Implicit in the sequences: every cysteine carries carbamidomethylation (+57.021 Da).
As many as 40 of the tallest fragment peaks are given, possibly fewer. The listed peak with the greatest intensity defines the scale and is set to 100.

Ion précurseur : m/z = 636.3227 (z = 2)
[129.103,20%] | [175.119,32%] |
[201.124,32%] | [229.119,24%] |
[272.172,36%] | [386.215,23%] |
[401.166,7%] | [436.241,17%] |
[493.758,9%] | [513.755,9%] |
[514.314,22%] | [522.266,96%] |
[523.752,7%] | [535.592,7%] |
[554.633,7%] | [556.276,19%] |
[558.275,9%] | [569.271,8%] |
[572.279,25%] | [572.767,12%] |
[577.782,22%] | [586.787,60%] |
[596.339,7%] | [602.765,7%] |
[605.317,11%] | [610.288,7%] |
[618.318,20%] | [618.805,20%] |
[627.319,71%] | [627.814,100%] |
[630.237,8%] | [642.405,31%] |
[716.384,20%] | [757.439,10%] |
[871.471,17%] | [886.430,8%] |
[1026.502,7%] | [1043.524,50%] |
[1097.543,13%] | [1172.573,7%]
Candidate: VEGDNDKKNPR
Confidence: confident
Mods: none
Monoisotopic mass: 1270.6266 Da
Precursor error: +3.4 ppm
Explained intensity: 76%
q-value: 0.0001
Measured neutral mass: 1270.631 Da
Order not fixed by the main ion series: none
Fragment matches: 175.119 -> y1; 272.172 -> y2; 386.215 -> y3; 514.314 -> y4; 642.405 -> y5; 757.439 -> y6; 871.471 -> y7; 436.241 -> y7++; 493.758 -> y8++; 1043.524 -> y9; 522.266 -> y9++; 1172.573 -> y10; 586.787 -> y10++; 229.119 -> b2; 401.166 -> b4; 630.237 -> b6; 886.430 -> b8; 1026.502 -> y9-NH3; 513.755 -> y9-NH3++; 577.782 -> y10-H2O++; 201.124 -> a2; 627.319 -> precursor-H2O++; 627.814 -> precursor-NH3++

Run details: Species sampled: Homo sapiens. Sample conditions: material: anti-Flag immunoprecipitate from whole-cell lysate; extract: Flag affinity pull-down, SDS-PAGE gel bands. Proteins were digested with trypsin. Instrument and fragmentation method: Q Exactive HF, HCD.